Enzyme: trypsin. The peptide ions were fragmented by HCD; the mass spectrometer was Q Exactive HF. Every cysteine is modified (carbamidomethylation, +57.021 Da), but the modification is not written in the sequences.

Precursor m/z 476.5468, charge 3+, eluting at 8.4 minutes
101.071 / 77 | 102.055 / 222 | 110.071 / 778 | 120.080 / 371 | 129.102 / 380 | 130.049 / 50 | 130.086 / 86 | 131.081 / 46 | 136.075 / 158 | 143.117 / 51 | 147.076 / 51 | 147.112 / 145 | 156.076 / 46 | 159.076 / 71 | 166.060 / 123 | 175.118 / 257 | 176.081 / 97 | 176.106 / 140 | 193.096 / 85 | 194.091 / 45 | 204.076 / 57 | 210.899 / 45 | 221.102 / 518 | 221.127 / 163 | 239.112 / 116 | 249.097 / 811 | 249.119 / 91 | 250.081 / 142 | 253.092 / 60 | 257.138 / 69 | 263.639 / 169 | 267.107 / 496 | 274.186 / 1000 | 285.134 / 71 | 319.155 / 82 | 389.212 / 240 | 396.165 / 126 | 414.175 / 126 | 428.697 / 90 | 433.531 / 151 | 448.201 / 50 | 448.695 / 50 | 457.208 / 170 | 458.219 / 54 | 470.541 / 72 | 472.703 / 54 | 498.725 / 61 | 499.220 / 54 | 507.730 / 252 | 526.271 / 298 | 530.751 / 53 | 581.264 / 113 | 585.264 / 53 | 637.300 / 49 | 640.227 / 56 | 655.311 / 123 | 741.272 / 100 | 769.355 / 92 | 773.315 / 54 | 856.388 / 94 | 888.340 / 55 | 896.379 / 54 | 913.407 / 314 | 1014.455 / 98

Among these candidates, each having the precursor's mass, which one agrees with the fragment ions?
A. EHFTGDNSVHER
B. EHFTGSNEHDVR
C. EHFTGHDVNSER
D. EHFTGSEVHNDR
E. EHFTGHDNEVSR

B, which is EHFTGSNEHDVR. The counts of b and y ions that match are 11 for A, 17 for B, 10 for C, 11 for D and 10 for E.

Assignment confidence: very strong
What each peak is: {"a1": 102.055, "imm H": 110.071, "imm F": 120.080, "int. TG-CO": 131.081, "int. TG": 159.076, "y1": 175.118, "a2": 239.112, "b2-H2O": 249.097, "int. HD": 253.092, "int. HF-CO": 257.138, "y4²⁺": 263.639, "b2": 267.107, "y2": 274.186, "int. HF": 285.134, "y5-H2O²⁺": 319.155, "y3": 389.212, "b3-H2O": 396.165, "b3": 414.175, "y7²⁺": 428.697, "y11³⁺": 433.531, "y8-H2O²⁺": 448.201, "y8-NH3²⁺": 448.695, "y8²⁺": 457.208, "parent-H2O³⁺": 470.541, "y9-H2O²⁺": 498.725, "y9-NH3²⁺": 499.220, "y9²⁺": 507.730, "y4": 526.271, "y10²⁺": 581.264, "y5-H2O": 637.300, "y5": 655.311, "y6": 769.355, "b7": 773.315, "y7": 856.388, "y8-NH3": 896.379, "y8": 913.407, "y9": 1014.455}